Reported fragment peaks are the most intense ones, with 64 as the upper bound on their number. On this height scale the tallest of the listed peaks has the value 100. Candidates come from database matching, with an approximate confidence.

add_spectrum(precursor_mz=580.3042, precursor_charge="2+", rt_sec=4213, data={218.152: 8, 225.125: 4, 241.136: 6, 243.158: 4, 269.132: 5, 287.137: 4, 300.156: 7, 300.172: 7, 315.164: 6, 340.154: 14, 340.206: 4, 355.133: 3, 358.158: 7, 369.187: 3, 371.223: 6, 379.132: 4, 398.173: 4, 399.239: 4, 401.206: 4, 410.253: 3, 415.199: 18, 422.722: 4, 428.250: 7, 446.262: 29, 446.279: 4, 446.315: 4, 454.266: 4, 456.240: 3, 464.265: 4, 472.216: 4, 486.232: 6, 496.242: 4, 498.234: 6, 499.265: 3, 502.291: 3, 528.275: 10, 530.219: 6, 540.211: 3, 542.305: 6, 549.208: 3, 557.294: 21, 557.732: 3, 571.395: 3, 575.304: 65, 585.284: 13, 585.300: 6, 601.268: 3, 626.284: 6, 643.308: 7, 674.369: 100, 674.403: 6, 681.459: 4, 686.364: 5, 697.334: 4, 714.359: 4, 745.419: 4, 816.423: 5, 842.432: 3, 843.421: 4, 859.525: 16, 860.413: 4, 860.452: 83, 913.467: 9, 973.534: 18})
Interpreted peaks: 218.152 y2, 446.262 y4, 575.304 y5, 674.369 y6, 860.452 y7, 973.534 y8, 300.156 b3, 486.232 b4, 585.300 b5, 714.359 b6, 315.164 y3-H2O, 428.250 y4-H2O, 557.294 y5-H2O, 842.432 y7-H2O, 843.421 y7-NH3, 300.172 internal LW, 399.239 internal LWV, 415.199 internal WVE
Best candidate: DALWVELDAK - 0.99
Modified residues: none; Formula: C53H82N12O17; Monoisotopic mass: 1158.5921 Da; Error: +1.5 ppm; Matched intensity: 62%; Bond coverage: 6 of 9; Precursor neutral mass: 1158.594 Da; Stretches of unproven order: D1-A2, L7-D8, A9-K10

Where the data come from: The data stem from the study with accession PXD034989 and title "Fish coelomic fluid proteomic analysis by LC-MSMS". The protease here was trypsin. Measured on timsTOF Pro.